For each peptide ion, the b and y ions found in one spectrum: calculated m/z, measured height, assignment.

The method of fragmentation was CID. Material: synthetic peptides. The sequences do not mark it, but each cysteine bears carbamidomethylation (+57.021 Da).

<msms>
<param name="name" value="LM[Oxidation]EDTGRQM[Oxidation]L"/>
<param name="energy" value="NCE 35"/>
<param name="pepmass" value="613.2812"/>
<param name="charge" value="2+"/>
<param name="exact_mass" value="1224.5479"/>
<m_z>261.1267 279.1373 390.1693 407.1959 474.2162 483.2215 505.1963 547.7339 556.7392 563.2970 606.2440 620.3185 663.2654 721.3661 819.3665 836.3931 947.4251 965.4357</m_z>
<I>22 6 23 11 5 3 24 80 39 8 5 17 2 37 20 26 26 100</I>
<label>"b(2)" "y(2)" "b(3)" "y(3)" "b(8)²⁺" "y(8)²⁺" "b(4)" "b(9)²⁺" "y(9)²⁺" "y(4)" "b(5)" "y(5)" "b(6)" "y(6)" "b(7)" "y(7)" "b(8)" "y(8)"</label>
</msms>

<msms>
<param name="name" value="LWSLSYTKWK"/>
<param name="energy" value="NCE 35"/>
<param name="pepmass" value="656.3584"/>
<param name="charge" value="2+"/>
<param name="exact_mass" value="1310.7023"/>
<m_z>300.1707 333.1921 387.2027 406.7187 461.2871 500.2867 506.7767 562.3348 583.3057 587.3188 599.8164 725.3981 750.3821 812.4301 851.4298 925.5142 979.5247 1012.5462 1165.6040 1198.6255</m_z>
<I>21 7 8 1 3 2 10 10 2 3 36 15 1 42 2 20 4 100 9 2</I>
<label>"b(2)" "y(2)" "b(3)" "y(6)²⁺" "y(3)" "b(4)" "y(8)²⁺" "y(4)" "b(9)²⁺" "b(5)" "y(9)²⁺" "y(5)" "b(6)" "y(6)" "b(7)" "y(7)" "b(8)" "y(8)" "b(9)" "y(9)"</label>
</msms>

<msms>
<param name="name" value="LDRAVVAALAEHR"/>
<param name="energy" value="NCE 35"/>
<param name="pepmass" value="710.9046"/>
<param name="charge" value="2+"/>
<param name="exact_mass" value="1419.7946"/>
<m_z>312.1779 385.2194 441.2205 456.2565 512.2576 555.3250 596.8491 623.8488 625.3416 654.3933 696.3787 725.4304 767.4158 796.4676 866.4843 909.5516 965.5527 980.5887 1036.5898 1109.6313 1246.6902</m_z>
<I>23 5 1 1 4 1 100 3 3 5 6 1 9 2 10 3 7 4 12 49 15</I>
<label>"y(2)" "b(3)" "y(3)" "b(4)" "y(4)" "b(5)" "y(11)²⁺" "b(12)²⁺" "y(5)" "b(6)" "y(6)" "b(7)" "y(7)" "b(8)" "y(8)" "b(9)" "y(9)" "b(10)" "y(10)" "b(11)" "b(12)"</label>
</msms>

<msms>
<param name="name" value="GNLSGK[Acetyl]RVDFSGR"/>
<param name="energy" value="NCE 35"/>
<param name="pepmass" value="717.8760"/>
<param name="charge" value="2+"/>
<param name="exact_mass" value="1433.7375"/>
<m_z>285.1557 319.1725 340.6718 429.2092 466.2408 503.7751 532.2858 558.7935 575.8018 581.2678 599.3148 602.3094 632.3439 680.3362 689.3653 755.4158 836.4373 854.4843 969.5112 1116.5796 1203.6117 1260.6332</m_z>
<I>1 2 3 2 78 1 2 1 3 9 3 1 3 10 4 4 1 4 100 4 3 7</I>
<label>"b(3)" "y(3)" "y(6)²⁺" "b(5)" "y(4)" "y(8)²⁺" "y(9)²⁺" "b(10)²⁺" "y(10)²⁺" "y(5)" "b(6)" "b(11)²⁺" "y(11)²⁺" "y(6)" "y(12)²⁺" "b(7)" "y(7)" "b(8)" "b(9)" "b(10)" "b(11)" "b(12)"</label>
</msms>

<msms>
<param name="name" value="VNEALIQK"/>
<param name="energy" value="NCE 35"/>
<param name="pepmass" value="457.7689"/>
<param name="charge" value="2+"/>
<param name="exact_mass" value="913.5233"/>
<m_z>147.1128 214.1186 275.1714 343.1612 351.2133 388.2554 408.2347 414.1983 501.3395 527.2824 572.3766 640.3665 701.4192 768.4250 815.4622</m_z>
<I>7 40 11 50 4 30 21 16 33 10 56 8 100 10 23</I>
<label>"y(1)" "b(2)" "y(2)" "b(3)" "y(6)²⁺" "y(3)" "y(7)²⁺" "b(4)" "y(4)" "b(5)" "y(5)" "b(6)" "y(6)" "b(7)" "y(7)"</label>
</msms>

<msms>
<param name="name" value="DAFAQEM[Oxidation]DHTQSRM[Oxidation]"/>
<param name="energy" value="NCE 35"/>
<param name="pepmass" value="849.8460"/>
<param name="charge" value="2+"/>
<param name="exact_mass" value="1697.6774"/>
<m_z>334.1397 405.1768 409.1864 537.2449 638.2927 647.7612 662.2780 683.2797 756.8139 767.3230 775.3516 792.3325 809.3134 890.3785 924.3404 1037.4139 1061.3993 1162.4470 1166.4565 1290.5055 1294.5150</m_z>
<I>7 7 10 10 23 7 7 23 27 37 30 53 100 10 3 7 17 7 13 10 3</I>
<label>"b(3)" "b(4)" "y(3)" "y(4)" "y(5)" "y(10)²⁺" "b(6)" "y(11)²⁺" "y(12)²⁺" "b(13)²⁺" "y(6)" "y(13)²⁺" "b(7)" "y(7)" "b(8)" "y(8)" "b(9)" "b(10)" "y(9)" "b(11)" "y(10)"</label>
</msms>

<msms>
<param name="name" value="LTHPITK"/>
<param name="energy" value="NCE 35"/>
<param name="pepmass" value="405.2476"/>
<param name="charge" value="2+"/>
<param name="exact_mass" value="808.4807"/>
<m_z>147.1128 215.1390 225.1290 248.1605 298.1818 332.1949 348.7056 352.1979 361.2445 449.2507 458.2973 562.3348 595.3562 663.3824 696.4039</m_z>
<I>6 26 1 7 100 2 30 24 6 2 55 12 74 8 8</I>
<label>"y(1)" "b(2)" "b(4)²⁺" "y(2)" "y(5)²⁺" "b(6)²⁺" "y(6)²⁺" "b(3)" "y(3)" "b(4)" "y(4)" "b(5)" "y(5)" "b(6)" "y(6)"</label>
</msms>

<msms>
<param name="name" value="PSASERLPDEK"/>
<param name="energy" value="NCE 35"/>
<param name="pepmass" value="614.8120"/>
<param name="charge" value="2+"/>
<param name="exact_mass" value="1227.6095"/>
<m_z>185.0921 256.1292 276.1554 391.1823 472.2038 477.2380 487.2511 488.2351 522.7697 541.7593 566.2856 601.3192 628.3049 741.3890 757.4203 838.4418 886.4629 953.4687 973.4949 1044.5320 1082.5112 1131.5641</m_z>
<I>1 1 30 1 4 4 2 12 7 9 12 4 6 16 8 3 3 100 5 6 12 4</I>
<label>"b(2)" "b(3)" "y(2)" "y(3)" "b(5)" "b(9)²⁺" "y(8)²⁺" "y(4)" "y(9)²⁺" "b(10)²⁺" "y(10)²⁺" "y(5)" "b(6)" "b(7)" "y(6)" "b(8)" "y(7)" "b(9)" "y(8)" "y(9)" "b(10)" "y(10)"</label>
</msms>

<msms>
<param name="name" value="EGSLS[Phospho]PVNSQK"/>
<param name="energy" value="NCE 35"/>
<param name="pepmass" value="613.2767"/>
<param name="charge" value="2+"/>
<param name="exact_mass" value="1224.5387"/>
<m_z>274.1034 275.1714 362.2034 387.1874 420.1866 476.2463 476.7286 520.2446 554.1858 575.3148 672.3675 750.3069 864.3499 952.4500 1079.4406 1096.5034</m_z>
<I>8 2 10 1 6 22 4 1 6 2 100 2 1 2 1 2</I>
<label>"b(3)" "y(2)" "y(3)" "b(4)" "y(7)²⁺" "y(4)" "y(8)²⁺" "y(9)²⁺" "b(5)" "y(5)" "y(6)" "b(7)" "b(8)" "y(8)" "b(10)" "y(10)"</label>
</msms>

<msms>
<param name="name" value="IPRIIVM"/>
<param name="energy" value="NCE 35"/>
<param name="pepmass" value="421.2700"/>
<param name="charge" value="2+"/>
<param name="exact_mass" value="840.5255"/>
<m_z>150.0583 211.1441 249.1267 297.2103 346.7445 362.2108 364.7280 367.2452 480.3293 593.4133 631.3960 692.4818 728.4487</m_z>
<I>35 2 28 2 29 2 12 2 3 46 4 100 12</I>
<label>"y(1)" "b(2)" "y(2)" "b(5)²⁺" "b(6)²⁺" "y(3)" "y(6)²⁺" "b(3)" "b(4)" "b(5)" "y(5)" "b(6)" "y(6)"</label>
</msms>

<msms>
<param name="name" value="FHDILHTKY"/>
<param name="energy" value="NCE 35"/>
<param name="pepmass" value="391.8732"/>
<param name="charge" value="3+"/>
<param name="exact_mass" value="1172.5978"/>
<m_z>155.5917 182.0812 257.1264 274.6450 285.1346 310.1761 313.6685 331.1870 382.1979 400.1616 411.2238 432.7218 445.2425 496.7693 513.7720 548.2827 626.3297 661.3668</m_z>
<I>3 23 7 23 48 22 5 7 77 10 18 8 48 23 100 19 11 5</I>
<label>"y(2)²⁺" "y(1)" "b(4)²⁺" "y(4)²⁺" "b(2)" "y(2)" "b(5)²⁺" "y(5)²⁺" "b(6)²⁺" "b(3)" "y(3)" "b(7)²⁺" "y(7)²⁺" "b(8)²⁺" "y(8)²⁺" "y(4)" "b(5)" "y(5)"</label>
</msms>

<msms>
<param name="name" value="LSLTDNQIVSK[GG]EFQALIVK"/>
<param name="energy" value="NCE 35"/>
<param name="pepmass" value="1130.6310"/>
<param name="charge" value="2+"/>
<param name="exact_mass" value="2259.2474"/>
<m_z>359.2653 472.3493 530.2820 543.3865 638.8666 644.3250 657.3566 671.4450 721.8779 744.9429 772.3835 795.4121 808.9722 818.5134 859.4414 865.9936 885.4677 894.9600 923.5071 947.5560 951.5020 974.0309 984.5360 1008.0440 1030.5730 1057.5782 1071.5681 1074.0890 1189.6940 1276.7260 1313.7059 1375.7944 1442.7485 1488.8784 1589.8170 1616.9370 1717.8755 1730.9800 1788.9126 1846.0068 1901.9967</m_z>
<I>11 9 2 12 2 5 2 15 3 1 9 2 2 23 3 23 19 3 10 30 7 17 17 5 15 11 6 36 23 100 8 66 7 28 6 8 6 7 5 5 9</I>
<label>"y(3)" "y(4)" "b(5)" "y(5)" "y(10)²⁺" "b(6)" "b(11)²⁺" "y(6)" "b(12)²⁺" "y(12)²⁺" "b(7)" "b(13)²⁺" "y(13)²⁺" "y(7)" "b(14)²⁺" "y(14)²⁺" "b(8)" "b(15)²⁺" "y(15)²⁺" "y(8)" "b(16)²⁺" "y(16)²⁺" "b(9)" "b(17)²⁺" "y(17)²⁺" "b(18)²⁺" "b(10)" "y(18)²⁺" "y(9)" "y(10)" "b(11)" "y(11)" "b(12)" "y(12)" "b(13)" "y(13)" "b(14)" "y(14)" "b(15)" "y(15)" "b(16)"</label>
</msms>

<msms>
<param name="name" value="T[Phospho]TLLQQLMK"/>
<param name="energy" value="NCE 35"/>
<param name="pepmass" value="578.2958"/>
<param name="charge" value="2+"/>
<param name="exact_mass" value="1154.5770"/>
<m_z>260.1516 278.1533 283.0690 380.7229 391.2374 396.1530 437.2650 487.7888 509.2371 519.2960 637.2957 647.3545 760.4386 765.3542 873.5226 878.4383 1009.4788</m_z>
<I>4 29 18 2 20 16 6 4 38 67 17 100 71 11 52 15 14</I>
<label>"y(4)²⁺" "y(2)" "b(2)" "y(6)²⁺" "y(3)" "b(3)" "y(7)²⁺" "y(8)²⁺" "b(4)" "y(4)" "b(5)" "y(5)" "y(6)" "b(6)" "y(7)" "b(7)" "b(8)"</label>
</msms>